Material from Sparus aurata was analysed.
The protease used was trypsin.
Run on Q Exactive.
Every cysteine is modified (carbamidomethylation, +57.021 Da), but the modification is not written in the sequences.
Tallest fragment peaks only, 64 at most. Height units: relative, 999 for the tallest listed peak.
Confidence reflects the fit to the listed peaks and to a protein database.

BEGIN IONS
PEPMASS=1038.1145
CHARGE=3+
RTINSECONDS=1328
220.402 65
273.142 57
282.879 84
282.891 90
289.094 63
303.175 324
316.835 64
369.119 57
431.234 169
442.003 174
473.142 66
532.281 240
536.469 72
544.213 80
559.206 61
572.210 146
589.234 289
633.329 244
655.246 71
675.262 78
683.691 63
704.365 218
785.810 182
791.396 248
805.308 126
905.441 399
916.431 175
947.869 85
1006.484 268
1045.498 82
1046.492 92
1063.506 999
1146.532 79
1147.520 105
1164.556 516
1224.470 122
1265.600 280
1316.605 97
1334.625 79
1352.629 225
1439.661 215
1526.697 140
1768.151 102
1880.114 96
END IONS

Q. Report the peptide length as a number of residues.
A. Number of residues: 33.

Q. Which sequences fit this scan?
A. AGCSNVTDSSSSASTSSSSSTTGTNSATTQGAR (confident, 99%)

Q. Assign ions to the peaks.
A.
- b3, 289.09
- y3, 303.18
- y4, 431.23
- b5-NH3, 473.14
- y5, 532.28
- b6-NH3, 572.21
- b6, 589.23
- y6, 633.33
- y7, 704.37
- y8, 791.40
- b8, 805.31
- y9, 905.44
- y10, 1006.48
- y11-H2O, 1045.50
- y11, 1063.51
- y12-H2O, 1146.53
- y12-NH3, 1147.52
- y12, 1164.56
- b13, 1224.47
- y13, 1265.60
- y14-H2O, 1334.63
- y14, 1352.63
- y15, 1439.66
- y16, 1526.70

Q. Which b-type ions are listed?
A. b3, b6, b8 and b13.